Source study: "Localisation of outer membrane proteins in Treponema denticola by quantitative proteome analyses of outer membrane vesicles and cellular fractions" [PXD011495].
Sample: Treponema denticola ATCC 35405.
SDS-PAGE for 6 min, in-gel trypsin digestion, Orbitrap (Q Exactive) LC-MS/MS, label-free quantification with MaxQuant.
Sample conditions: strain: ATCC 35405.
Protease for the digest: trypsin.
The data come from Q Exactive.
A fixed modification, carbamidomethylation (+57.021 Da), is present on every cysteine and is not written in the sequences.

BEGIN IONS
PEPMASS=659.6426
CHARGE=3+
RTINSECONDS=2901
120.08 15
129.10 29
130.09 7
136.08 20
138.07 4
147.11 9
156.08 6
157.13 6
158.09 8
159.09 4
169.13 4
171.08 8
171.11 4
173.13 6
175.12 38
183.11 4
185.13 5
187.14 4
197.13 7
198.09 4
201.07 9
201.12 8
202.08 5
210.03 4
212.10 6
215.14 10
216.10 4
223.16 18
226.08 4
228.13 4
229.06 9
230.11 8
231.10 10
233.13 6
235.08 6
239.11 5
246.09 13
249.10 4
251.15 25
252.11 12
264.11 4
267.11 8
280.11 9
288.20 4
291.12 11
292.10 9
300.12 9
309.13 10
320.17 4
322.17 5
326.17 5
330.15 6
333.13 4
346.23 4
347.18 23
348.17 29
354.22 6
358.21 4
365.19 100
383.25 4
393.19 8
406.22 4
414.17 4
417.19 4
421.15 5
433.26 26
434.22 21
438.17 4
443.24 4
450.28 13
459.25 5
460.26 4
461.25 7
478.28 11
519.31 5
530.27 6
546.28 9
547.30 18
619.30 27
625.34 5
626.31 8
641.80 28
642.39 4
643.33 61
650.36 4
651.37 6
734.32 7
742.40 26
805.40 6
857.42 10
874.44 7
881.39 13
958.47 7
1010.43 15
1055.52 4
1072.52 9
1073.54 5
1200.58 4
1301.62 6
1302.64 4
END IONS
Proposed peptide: MNSTEITQNTDVPSHFR [99%]
Chemical formula: C82H129N25O30S; Matched intensity: 23%; Protein match: tRNA (guanine-N(7)-)-methyltransferase (trmB, Q73NM2); Order not fixed by the main ion series: M1-N2, T4-I6, H15-F16
Labelled peaks:
  175.12 y1
  459.25 y3
  546.28 y4
  643.33 y5
  322.17 y5^2
  742.40 y6
  857.42 y7
  958.47 y8
  1072.52 y9
  1200.58 y10
  1301.62 y11
  246.09 b2
  333.13 b3
  158.09 y1-NH3
  626.31 y5-NH3
  229.06 b2-NH3
  120.08 imm. F